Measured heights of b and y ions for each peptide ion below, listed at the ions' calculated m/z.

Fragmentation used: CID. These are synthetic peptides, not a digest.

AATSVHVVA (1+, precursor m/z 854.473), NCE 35
288.192=1 y3; 331.161=1 b4; 425.251=8 y4;
430.230=1 b5; 524.319=3 y5; 567.289=26 b6;
611.351=2 y6; 666.357=100 b7; 712.399=2 y7;
765.425=82 b8; 783.436=2 y8

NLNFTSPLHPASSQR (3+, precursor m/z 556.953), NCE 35
175.119=1 y1; 228.134=14 b2; 239.124=1 y4(2+);
303.178=1 y2; 323.169=1 y6(2+); 342.177=4 b3;
390.210=1 y3; 391.699=1 y7(2+); 448.241=2 y8(2+);
477.242=1 y4; 489.246=9 b4; 496.767=11 y9(2+);
540.283=22 y10(2+); 548.279=23 y5; 561.291=1 b10(2+);
590.807=39 y11(2+); 645.331=2 y6; 664.341=35 y12(2+);
677.325=2 b6; 683.841=2 b13(2+); 721.363=100 y13(2+);
774.378=2 b7; 777.905=1 y14(2+); 887.462=1 b8;
895.474=1 y8; 992.527=1 y9; 1024.521=1 b9;
1079.559=1 y10; 1180.607=1 y11

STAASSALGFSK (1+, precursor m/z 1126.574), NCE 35
331.161=4 b4; 381.213=13 y3; 438.235=98 y4;
505.225=5 b6; 551.319=100 y5; 576.262=16 b7;
622.356=60 y6; 689.346=21 b8; 709.388=46 y7;
746.368=12 b9; 796.420=67 y8; 867.457=42 y9;
893.436=35 b10; 938.494=46 y10; 980.468=18 b11;
1039.542=4 y11

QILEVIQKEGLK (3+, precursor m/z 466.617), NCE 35
130.602=1 y2(2+); 147.113=2 y1; 159.113=1 y3(2+);
223.634=1 y4(2+); 242.150=4 b2; 260.197=1 y2;
287.682=5 y5(2+); 317.218=8 y3; 351.711=4 y6(2+);
355.234=1 b3; 408.253=31 y7(2+); 446.261=8 y4;
457.787=85 y8(2+); 484.277=1 b4; 522.308=46 y9(2+);
541.316=1 b9(2+); 569.827=7 b10(2+); 574.356=12 y5;
578.850=100 y10(2+); 583.345=1 b5; 626.369=20 b11(2+);
635.392=9 y11(2+); 696.429=1 b6; 702.414=15 y6;
815.499=2 y7; 824.488=1 b7; 914.567=1 y8;
1043.609=1 y9; 1138.647=1 b10

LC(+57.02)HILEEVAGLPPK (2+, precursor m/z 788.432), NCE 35
244.166=5 y2; 274.122=2 b2; 341.218=81 y3;
405.740=1 y8(2+); 411.181=18 b3; 448.221=2 b7(2+);
454.302=4 y4; 470.261=2 y9(2+); 511.324=10 y5;
524.265=17 b4; 533.273=1 b9(2+); 582.361=7 y6;
583.345=5 y11(2+); 618.326=2 b11(2+); 637.349=15 b5;
651.874=63 y12(2+); 681.429=11 y7; 715.379=2 b13(2+);
731.890=11 y13(2+); 766.392=19 b6; 810.472=10 y8;
895.434=6 b7; 939.515=22 y9; 994.503=8 b8;
1052.599=41 y10; 1065.540=16 b9; 1122.561=15 b10;
1165.683=13 y11; 1235.645=100 b11; 1302.742=10 y12;
1332.698=3 b12; 1429.751=3 b13

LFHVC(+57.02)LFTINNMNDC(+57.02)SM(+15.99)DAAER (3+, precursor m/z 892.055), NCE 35
249.147=1 b4(2+); 261.160=2 b2; 304.162=14 y2;
375.199=20 y3; 398.169=3 y7(2+); 398.219=3 b3;
446.236=16 y4; 459.239=6 b7(2+); 478.184=4 y8(2+);
497.287=9 b4; 561.263=25 y5; 566.305=6 b9(2+);
592.719=17 y10(2+); 623.326=28 b10(2+); 657.318=16 b5;
658.239=38 y11(2+); 680.348=27 b11(2+); 708.298=30 y6;
715.261=16 y12(2+); 745.868=34 b12(2+); 770.402=20 b6;
772.282=37 y13(2+); 795.330=47 y7; 802.889=19 b13(2+);
860.403=100 b14(2+); 917.470=34 b7; 940.418=13 b15(2+);
952.882=10 y16(2+); 955.361=30 y8; 983.934=9 b16(2+);
1009.424=11 y17(2+); 1018.518=20 b8; 1057.452=12 b17(2+);
1070.388=48 y9; 1089.440=5 y18(2+); 1114.965=21 b18(2+);
1131.602=30 b9; 1138.974=6 y19(2+); 1150.484=24 b19(2+);
1184.431=58 y10; 1186.002=42 b20(2+); 1207.503=12 y20(2+);
1245.645=22 b10; 1250.524=21 b21(2+); 1315.471=16 y11;
1359.688=11 b11; 1429.514=12 y12; 1490.728=10 b12;
1543.557=9 y13; 1604.771=3 b13; 1719.798=2 b14

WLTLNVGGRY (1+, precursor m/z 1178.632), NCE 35
338.182=3 y2; 395.204=3 y3; 401.218=6 b3;
452.225=11 y4; 514.302=2 b4; 551.294=17 y5;
628.345=6 b5; 665.337=14 y6; 727.414=19 b6;
778.421=16 y7; 784.435=5 b7; 841.457=3 b8;
879.468=14 y8; 992.552=5 y9; 997.558=100 b9

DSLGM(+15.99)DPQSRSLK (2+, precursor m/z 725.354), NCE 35
260.197=1 y2; 316.150=1 b3; 347.229=2 y3;
359.714=1 y6(2+); 373.172=3 b4; 408.240=4 y7(2+);
465.754=1 y8(2+); 503.330=2 y4; 520.207=7 b5;
539.271=2 y9(2+); 552.243=2 b10(2+); 567.782=10 y10(2+);
590.362=4 y5; 595.759=2 b11(2+); 624.324=8 y11(2+);
635.234=43 b6; 652.301=3 b12(2+); 667.840=74 y12(2+);
718.421=2 y6; 815.473=100 y7; 860.345=1 b8;
930.500=7 y8; 947.378=1 b9; 1077.536=1 y9;
1103.479=2 b10; 1134.557=3 y10; 1190.511=2 b11;
1247.641=1 y11; 1303.595=10 b12; 1334.673=1 y12

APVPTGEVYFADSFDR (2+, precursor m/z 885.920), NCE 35
268.166=1 b3; 290.146=1 y2; 365.218=1 b4;
437.214=1 y3; 466.266=1 b5; 523.287=1 b6;
524.246=11 y4; 560.259=1 y9(2+); 639.273=5 y5;
652.330=2 b7; 653.291=1 y11(2+); 703.815=1 y12(2+);
710.310=7 y6; 751.398=4 b8; 752.341=100 y13(2+);
801.875=17 y14(2+); 850.402=2 y15(2+); 857.379=11 y7;
914.462=2 b9; 1020.442=17 y8; 1061.530=2 b10;
1119.510=9 y9; 1132.567=1 b11; 1247.594=5 b12;
1248.553=6 y10; 1305.575=6 y11; 1334.626=1 b13;
1406.622=3 y12; 1481.695=1 b14; 1503.675=25 y13;
1596.722=1 b15; 1602.743=2 y14

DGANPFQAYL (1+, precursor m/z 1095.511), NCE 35
358.136=1 b4; 366.202=1 y3; 455.188=1 b5;
494.261=2 y4; 602.257=3 b6; 641.329=1 y5;
730.315=13 b7; 738.382=31 y6; 801.353=53 b8;
852.425=6 y7; 923.462=1 y8; 964.416=100 b9;
980.484=2 y9

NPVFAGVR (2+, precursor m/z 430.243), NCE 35
175.119=5 y1; 201.627=1 y4(2+); 212.103=19 b2;
274.187=2 y2; 275.161=1 y5(2+); 311.171=40 b3;
324.695=14 y6(2+); 331.209=29 y3; 373.221=68 y7(2+);
402.246=46 y4; 458.240=11 b4; 529.277=8 b5;
549.314=100 y5; 586.298=1 b6; 648.383=29 y6;
685.367=2 b7; 745.436=1 y7

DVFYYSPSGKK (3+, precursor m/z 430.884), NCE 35
138.108=1 y2(2+); 147.113=1 y1; 215.103=13 b2;
258.661=1 y5(2+); 275.208=1 y2; 302.177=2 y6(2+);
332.229=1 y3; 362.171=4 b3; 383.708=3 y7(2+);
419.261=9 y4; 465.240=15 y8(2+); 516.314=1 y5;
525.234=1 b4; 538.774=100 y9(2+); 588.308=1 y10(2+);
603.346=1 y6; 688.298=1 b5; 766.409=1 y7;
775.330=1 b6; 1016.436=1 b9

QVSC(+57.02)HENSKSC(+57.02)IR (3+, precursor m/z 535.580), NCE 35
175.119=1 y1; 228.134=4 b2; 268.136=2 y4(2+);
288.203=1 y2; 306.632=1 b5(2+); 315.166=1 b3;
371.153=3 b6(2+); 375.700=5 y6(2+); 448.234=2 y3;
471.690=3 b8(2+); 475.197=2 b4; 535.266=4 y4;
565.772=12 y9(2+); 579.254=8 b10(2+); 612.256=1 b5;
659.269=3 b11(2+); 663.361=1 y5; 689.304=100 y11(2+);
715.811=1 b12(2+); 738.838=10 y12(2+); 942.373=5 b8